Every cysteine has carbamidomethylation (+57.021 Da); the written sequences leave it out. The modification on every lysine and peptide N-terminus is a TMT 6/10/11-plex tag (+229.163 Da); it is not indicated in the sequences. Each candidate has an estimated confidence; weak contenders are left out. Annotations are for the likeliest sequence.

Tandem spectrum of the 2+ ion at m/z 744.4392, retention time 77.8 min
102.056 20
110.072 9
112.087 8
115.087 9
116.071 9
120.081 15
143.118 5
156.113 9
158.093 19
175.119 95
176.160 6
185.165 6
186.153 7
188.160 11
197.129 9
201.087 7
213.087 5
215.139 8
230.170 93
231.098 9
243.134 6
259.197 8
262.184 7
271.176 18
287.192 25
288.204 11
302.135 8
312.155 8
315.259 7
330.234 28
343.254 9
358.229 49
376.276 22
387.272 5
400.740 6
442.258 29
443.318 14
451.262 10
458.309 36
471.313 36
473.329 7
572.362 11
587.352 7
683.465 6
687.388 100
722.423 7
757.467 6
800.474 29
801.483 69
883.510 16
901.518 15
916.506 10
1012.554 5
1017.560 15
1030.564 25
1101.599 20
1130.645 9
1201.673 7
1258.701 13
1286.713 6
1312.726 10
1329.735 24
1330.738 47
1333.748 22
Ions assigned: [(175.119, "y1"), (288.204, "y2"), (387.272, "y3"), (458.309, "y4"), (587.352, "y5"), (801.483, "y7"), (916.506, "y8"), (1017.560, "y9"), (1130.645, "y10"), (1201.673, "y11"), (287.192, "b1"), (358.229, "b2"), (471.313, "b3"), (572.362, "b4"), (687.388, "b5"), (800.474, "b6"), (901.518, "b7"), (1030.564, "b8"), (1101.599, "b9"), (158.093, "y1-NH3"), (271.176, "y2-NH3"), (883.510, "b7-H2O"), (1012.554, "b8-H2O"), (259.197, "a1"), (330.234, "a2"), (443.318, "a3"), (197.129, "int IT-H2O"), (201.087, "int EA"), (213.087, "int TE-H2O"), (215.139, "int IT"), (231.098, "int TE"), (302.135, "int TEA"), (102.056, "Imm-E"), (112.087, "Imm-R-NH3"), (230.170, "tag ion")]
Potential peptides:
1. GAITDLTEAVLR (99%)
Calculated monoisotopic mass: 1486.8558 Da
Precursor mass error: +5.4 ppm
Explained intensity: 72%
Bond coverage: 11 of 11
Protein match: Microtubule-associated protein (Map4, A0A0G2JFH2)
Protein positions: 459-470
Species: Mus musculus
Neutral mass: 1486.864 Da
Termini: one end was not made by the enzyme

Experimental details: In terms of species, the sample is from Mus musculus. Sample conditions: material: skeletal muscle. Protease for the digest: trypsin. Acquired on Q Exactive HF.